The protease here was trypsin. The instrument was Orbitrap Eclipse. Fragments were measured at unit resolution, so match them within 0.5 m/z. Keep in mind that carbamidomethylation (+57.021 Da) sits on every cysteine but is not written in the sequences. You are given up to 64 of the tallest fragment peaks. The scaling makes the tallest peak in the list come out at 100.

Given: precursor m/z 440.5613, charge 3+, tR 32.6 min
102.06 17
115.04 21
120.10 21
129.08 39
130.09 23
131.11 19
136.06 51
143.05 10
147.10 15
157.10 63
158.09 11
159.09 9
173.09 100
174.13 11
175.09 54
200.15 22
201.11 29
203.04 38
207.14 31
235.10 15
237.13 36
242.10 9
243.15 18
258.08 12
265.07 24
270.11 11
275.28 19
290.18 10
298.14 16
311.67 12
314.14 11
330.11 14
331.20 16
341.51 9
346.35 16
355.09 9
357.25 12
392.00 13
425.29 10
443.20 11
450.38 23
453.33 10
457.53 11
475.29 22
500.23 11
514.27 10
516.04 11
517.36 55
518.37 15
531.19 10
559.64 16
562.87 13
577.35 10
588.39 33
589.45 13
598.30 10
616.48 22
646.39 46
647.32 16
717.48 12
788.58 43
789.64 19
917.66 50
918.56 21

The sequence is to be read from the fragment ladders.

At charge 3+, a precursor m/z of 440.5613 gives a neutral mass of 1318.662 Da.

y ladder from the C-terminus, baseline water + proton = 19.018:
y1 147.10: +128.08 = K/Q
y2 275.28: +128.18 = K/Q
y3 346.35: +71.07 = A
y4 475.29: +128.94 = E
y5 588.39: +113.10 = L/I
y6 717.48: +129.09 = E
y7 788.58: +71.10 = A
y8 917.66: +129.08 = E
Remainder from the last y ion to MH+: 402.01 = a gap (residues unknown)

Take a proton (1.007) as the start and read the b series from the N-terminus:
b2 203.04: +202.03 = a mass that would fit A + M, or D + S, or T + T
b3 290.18: +87.14 = S

From b 290.18, y 917.66 and the neutral mass: 112.84 = L/I

These steps get as far as {202.03}SLEAELEA(K/Q)(K/Q), leaving the gaps open. L is written for L/I.

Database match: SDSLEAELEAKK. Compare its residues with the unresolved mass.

SD accounts for the 202.03 gap (calc. 202.059).
Whole peptide: calculated 1318.662 Da, measured 1318.662.

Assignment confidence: 0.99
Assigned peaks:
- y1 +K, 147.10
- y2 +K, 275.28
- y3 +A, 346.35
- y4 +E, 475.29
- y5 +L, 588.39
- y6 +E, 717.48
- y7 +A, 788.58
- y8 +E, 917.66
- y9^2 +L, 516.04
- y10^2 +S, 559.64
- b2 +SD, 203.04
- b3 +S, 290.18
- y1-H2O, 129.08
- a2, 175.09
- b5-H2O or b10-H2O^2, 514.27
- y5 iso1, 589.45
- y7 iso1, 789.64
- y8 iso1, 918.56